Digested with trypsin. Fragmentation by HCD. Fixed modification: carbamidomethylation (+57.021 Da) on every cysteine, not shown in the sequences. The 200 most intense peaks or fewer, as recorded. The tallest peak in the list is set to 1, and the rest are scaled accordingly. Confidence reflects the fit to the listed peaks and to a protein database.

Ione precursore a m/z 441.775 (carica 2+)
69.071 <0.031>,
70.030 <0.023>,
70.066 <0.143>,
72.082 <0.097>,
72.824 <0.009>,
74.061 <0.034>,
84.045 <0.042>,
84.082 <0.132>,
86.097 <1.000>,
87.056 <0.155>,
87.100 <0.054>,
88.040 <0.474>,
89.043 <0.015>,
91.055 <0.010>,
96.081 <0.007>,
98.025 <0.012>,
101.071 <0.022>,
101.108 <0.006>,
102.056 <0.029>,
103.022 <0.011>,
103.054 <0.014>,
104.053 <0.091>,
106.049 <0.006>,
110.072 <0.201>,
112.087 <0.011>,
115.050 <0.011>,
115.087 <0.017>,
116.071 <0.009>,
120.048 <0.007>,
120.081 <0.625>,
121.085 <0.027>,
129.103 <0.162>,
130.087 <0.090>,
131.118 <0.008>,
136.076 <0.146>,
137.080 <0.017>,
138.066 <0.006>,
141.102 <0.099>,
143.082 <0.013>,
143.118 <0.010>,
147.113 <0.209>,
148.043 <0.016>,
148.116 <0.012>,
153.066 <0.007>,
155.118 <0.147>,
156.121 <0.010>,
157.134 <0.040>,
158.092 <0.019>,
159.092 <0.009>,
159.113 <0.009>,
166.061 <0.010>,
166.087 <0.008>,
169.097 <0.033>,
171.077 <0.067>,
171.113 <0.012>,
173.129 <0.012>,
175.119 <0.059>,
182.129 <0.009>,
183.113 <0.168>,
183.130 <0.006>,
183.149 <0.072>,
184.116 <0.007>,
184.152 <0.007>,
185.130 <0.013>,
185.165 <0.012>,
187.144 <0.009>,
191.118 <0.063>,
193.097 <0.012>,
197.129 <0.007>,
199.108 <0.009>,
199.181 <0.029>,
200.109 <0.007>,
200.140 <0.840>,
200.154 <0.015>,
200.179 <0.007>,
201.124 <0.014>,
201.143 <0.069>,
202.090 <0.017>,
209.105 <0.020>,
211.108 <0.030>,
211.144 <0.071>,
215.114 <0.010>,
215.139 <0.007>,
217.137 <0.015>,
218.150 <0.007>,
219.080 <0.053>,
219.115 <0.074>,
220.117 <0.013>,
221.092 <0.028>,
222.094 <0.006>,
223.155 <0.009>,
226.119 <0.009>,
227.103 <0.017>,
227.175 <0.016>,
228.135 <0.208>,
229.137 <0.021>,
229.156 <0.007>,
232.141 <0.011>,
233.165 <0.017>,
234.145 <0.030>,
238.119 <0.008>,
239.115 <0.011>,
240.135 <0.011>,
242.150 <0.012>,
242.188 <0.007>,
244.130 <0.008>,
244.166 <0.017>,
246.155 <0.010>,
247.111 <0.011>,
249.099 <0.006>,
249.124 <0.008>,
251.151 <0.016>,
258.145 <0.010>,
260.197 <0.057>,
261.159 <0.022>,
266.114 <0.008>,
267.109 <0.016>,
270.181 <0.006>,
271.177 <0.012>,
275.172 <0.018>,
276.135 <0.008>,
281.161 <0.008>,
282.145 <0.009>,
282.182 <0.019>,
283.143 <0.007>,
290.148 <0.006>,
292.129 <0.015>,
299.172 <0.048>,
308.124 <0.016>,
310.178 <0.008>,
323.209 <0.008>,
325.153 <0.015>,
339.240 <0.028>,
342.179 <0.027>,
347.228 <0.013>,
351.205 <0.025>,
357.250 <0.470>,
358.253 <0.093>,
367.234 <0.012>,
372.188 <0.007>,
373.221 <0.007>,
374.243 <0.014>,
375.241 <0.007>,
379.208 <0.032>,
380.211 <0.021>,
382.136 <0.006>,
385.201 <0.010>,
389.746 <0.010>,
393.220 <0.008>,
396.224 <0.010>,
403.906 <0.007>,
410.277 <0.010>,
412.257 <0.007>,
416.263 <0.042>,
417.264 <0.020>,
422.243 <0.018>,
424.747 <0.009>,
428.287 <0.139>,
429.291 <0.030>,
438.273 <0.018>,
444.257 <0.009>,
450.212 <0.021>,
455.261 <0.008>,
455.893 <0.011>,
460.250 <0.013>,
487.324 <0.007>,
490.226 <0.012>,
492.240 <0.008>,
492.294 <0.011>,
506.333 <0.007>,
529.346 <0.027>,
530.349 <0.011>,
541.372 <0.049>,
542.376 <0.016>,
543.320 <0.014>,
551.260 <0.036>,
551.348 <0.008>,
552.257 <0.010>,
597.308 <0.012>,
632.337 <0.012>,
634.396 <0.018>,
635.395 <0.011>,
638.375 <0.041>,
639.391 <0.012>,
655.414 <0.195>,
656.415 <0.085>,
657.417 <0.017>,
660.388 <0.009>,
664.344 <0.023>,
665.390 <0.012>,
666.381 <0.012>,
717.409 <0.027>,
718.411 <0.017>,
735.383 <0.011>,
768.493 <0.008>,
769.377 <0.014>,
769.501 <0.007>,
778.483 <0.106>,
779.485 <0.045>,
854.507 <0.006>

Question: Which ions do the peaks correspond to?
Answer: 147.113 y1, 260.197 y2, 357.250 y3, 428.287 y4, 541.372 y5, 655.414 y6, 768.493 y7, 228.135 b2, 342.179 b3, 455.261 b4, 129.103 y1-H2O, 130.087 y1-NH3, 242.188 y2-H2O, 339.240 y3-H2O, 410.277 y4-H2O, 211.108 b2-NH3, 325.153 b3-NH3, 87.056 a1, 200.140 a2, 141.102 int AP-CO, 157.134 int LA-CO, 169.097 int AP, 183.149 int PL-CO, 185.130 int LA, 211.144 int PL, 282.182 int LAP, 299.172 int NLA, 396.224 int NLAP, 412.257 int INLA, 70.066 Imm-P, 84.082 Imm-K-NH3, 86.097 Imm-L/I, 101.108 Imm-K, 87.100 Imm-L/I iso1, 148.116 y1 iso1, 184.152 int PL-CO iso1, 229.137 b2 iso1, 358.253 y3 iso1, 429.291 y4 iso1, 542.376 y5 iso1, 656.415 y6 iso1, 657.417 y6 iso2, 769.501 y7 iso1

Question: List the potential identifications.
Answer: NINLAPLK
Confidence: very strong, 99%

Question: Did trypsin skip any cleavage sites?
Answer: Zero missed sites.

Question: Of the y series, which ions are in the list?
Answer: y1, y2, y3, y4, y5, y6 and y7.

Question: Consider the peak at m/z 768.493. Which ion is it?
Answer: For m/z 768.493, the assignment is y7: the last 7 residues (INLAPLK), charge 1+.

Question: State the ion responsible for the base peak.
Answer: At m/z 86.097: Imm-L/I, corresponding to the immonium ion of leucine or isoleucine.